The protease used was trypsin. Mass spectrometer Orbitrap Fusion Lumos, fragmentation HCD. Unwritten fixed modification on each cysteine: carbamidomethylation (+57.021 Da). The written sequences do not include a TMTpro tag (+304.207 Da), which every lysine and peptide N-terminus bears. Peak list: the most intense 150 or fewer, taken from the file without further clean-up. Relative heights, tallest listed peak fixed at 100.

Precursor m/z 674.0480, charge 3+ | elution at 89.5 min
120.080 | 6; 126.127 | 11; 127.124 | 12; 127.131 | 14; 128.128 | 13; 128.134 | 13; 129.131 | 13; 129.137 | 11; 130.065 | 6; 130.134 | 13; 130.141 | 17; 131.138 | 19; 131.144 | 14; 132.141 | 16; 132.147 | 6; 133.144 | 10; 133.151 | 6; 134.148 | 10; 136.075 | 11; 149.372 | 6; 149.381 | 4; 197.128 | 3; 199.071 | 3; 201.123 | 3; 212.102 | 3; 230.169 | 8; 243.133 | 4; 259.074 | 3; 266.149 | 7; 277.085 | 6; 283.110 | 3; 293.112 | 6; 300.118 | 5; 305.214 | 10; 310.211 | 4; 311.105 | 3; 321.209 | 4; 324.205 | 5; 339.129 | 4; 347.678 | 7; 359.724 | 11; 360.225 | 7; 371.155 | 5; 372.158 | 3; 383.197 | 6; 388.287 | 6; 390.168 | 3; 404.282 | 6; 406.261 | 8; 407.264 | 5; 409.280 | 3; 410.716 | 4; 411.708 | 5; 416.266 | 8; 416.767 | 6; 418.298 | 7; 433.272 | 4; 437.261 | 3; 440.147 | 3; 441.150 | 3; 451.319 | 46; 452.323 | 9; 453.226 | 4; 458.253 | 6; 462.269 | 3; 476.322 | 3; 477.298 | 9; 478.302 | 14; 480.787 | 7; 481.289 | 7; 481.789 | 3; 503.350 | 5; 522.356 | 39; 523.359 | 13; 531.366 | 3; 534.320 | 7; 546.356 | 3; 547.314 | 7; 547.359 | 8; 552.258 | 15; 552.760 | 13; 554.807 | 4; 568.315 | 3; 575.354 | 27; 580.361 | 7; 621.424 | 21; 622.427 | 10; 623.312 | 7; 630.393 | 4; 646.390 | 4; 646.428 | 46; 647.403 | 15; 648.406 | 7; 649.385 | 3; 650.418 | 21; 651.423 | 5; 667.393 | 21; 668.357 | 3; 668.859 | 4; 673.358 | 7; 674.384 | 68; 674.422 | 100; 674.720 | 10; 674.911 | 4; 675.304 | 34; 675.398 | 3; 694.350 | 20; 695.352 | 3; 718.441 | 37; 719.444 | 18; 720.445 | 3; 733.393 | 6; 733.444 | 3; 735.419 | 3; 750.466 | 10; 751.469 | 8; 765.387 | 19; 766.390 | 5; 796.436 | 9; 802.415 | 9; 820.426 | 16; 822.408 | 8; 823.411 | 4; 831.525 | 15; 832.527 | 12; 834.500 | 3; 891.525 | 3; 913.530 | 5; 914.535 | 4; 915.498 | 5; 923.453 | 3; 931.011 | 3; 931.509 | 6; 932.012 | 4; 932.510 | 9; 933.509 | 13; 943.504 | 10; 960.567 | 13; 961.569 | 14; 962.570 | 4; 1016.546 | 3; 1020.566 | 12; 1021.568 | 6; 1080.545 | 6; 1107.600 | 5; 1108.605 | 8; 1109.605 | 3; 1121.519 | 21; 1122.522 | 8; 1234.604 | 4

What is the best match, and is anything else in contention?
TQLALEM[Oxidation]YEVAK
Match confidence: confident, 99%
Competing matches: none close

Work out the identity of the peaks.
451.319 is y1 | 522.356 is y2 | 621.424 is y3 | 750.466 is y4 | 913.530 is y5 | 406.261 is b1 | 534.320 is b2 | 647.403 is b3 | 718.441 is b4 | 831.525 is b5 | 960.567 is b6 | 1107.600 is b7 | 733.444 is y4-NH3 | 372.158 is int(LEM[Oxidation]-H2O) | 390.168 is int(LEM[Oxidation]) | 440.147 is int(EM[Oxidation]Y) | 136.075 is immonium Y | 305.214 is cleaved tag | 126.127 is tag reporter | 127.124 is tag reporter | 127.131 is tag reporter | 128.128 is tag reporter | 128.134 is tag reporter | 129.131 is tag reporter | 129.137 is tag reporter | 130.134 is tag reporter | 130.141 is tag reporter | 131.138 is tag reporter | 131.144 is tag reporter | 132.141 is tag reporter | 132.147 is tag reporter | 133.144 is tag reporter | 133.151 is tag reporter | 134.148 is tag reporter | 452.323 is y1 13C | 523.359 is y2 13C | 622.427 is y3 13C | 648.406 is b3 13C | 719.444 is b4 13C | 720.445 is b4 13C2 | 751.469 is y4 13C | 832.527 is b5 13C | 914.535 is y5 13C | 961.569 is b6 13C | 962.570 is b6 13C2
Probably mixed in: QNWSIM[Oxidation]FESEK/3 at m/z 675.02, with 547.314 is b2 | 580.361 is y2 | 667.393 is y3 | 733.393 is b3 | 796.436 is y4 | 820.426 is b4 | 933.509 is b5 | 943.504 is y5 | 1080.545 is b6